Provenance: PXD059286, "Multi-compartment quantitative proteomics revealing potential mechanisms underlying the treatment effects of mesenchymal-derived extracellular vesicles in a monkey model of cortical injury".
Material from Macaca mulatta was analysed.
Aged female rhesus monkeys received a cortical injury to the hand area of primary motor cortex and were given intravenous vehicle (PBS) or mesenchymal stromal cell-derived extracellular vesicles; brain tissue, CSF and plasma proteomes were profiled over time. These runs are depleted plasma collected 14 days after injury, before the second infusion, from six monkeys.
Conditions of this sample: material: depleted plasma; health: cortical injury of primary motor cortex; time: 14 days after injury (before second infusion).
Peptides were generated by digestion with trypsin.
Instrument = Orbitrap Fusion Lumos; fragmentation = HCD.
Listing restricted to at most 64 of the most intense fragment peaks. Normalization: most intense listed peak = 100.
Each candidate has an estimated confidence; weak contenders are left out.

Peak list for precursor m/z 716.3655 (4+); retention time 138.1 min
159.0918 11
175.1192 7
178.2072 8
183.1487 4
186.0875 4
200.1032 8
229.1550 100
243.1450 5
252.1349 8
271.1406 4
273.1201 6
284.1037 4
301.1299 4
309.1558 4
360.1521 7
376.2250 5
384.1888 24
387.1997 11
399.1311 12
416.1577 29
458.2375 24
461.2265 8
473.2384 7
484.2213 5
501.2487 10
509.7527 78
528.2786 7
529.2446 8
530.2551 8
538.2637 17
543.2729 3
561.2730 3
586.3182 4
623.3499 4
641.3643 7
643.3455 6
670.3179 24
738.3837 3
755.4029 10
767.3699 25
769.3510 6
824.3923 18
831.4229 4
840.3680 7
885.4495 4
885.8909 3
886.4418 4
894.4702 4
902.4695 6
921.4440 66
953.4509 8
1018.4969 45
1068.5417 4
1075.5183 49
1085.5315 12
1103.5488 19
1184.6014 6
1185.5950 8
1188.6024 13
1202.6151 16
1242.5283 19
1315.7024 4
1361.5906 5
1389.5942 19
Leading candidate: AGAAGSLLNFGSGVLSSGQLGPPGPPDAPDR, confident
Modified residues: none; Elemental formula: C124H196N36O42; Theoretical neutral mass: 2861.4308 Da; Error: +0.7 ppm; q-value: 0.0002; Protein match: Inter-alpha-trypsin inhibitor heavy chain 4 (ITIH4, F7GAG4); Position in protein: 666-696; Order not fixed by the main ion series: A1-A3, G5-L7, G11-G13, S16-Q19, P26-D27, P29-D30
Ion assignments:
| m/z | ion |
|---|---|
| 175.1192 | y1 |
| 186.0875 | GQ internal |
| 200.1032 | b3 |
| 243.1450 | a4 |
| 252.1349 | GPP internal |
| 271.1406 | b4 |
| 273.1201 | y2-NH3 |
| 309.1558 | GPPG internal |
| 360.1521 | SSGQ internal |
| 384.1888 | y7++ |
| 387.1997 | y3 |
| 458.2375 | y4 |
| 461.2265 | y9++ |
| 509.7527 | y10++ |
| 528.2786 | b7 |
| 538.2637 | y11++ |
| 623.3499 | b8-H2O |
| 641.3643 | b8 |
| 670.3179 | y6 |
| 738.3837 | b9-NH3 |
| 755.4029 | b9 |
| 767.3699 | y7 |
| 824.3923 | y8 |
| 885.4495 | b10-NH3 |
| 902.4695 | b10 |
| 921.4440 | y9 |
| 1018.4969 | y10 |
| 1075.5183 | y11 |
| 1085.5315 | b13-H2O |
| 1103.5488 | b13 |
| 1184.6014 | b14-H2O |
| 1185.5950 | b14-NH3 |
| 1188.6024 | y12 |
| 1202.6151 | b14 |
| 1315.7024 | b15 |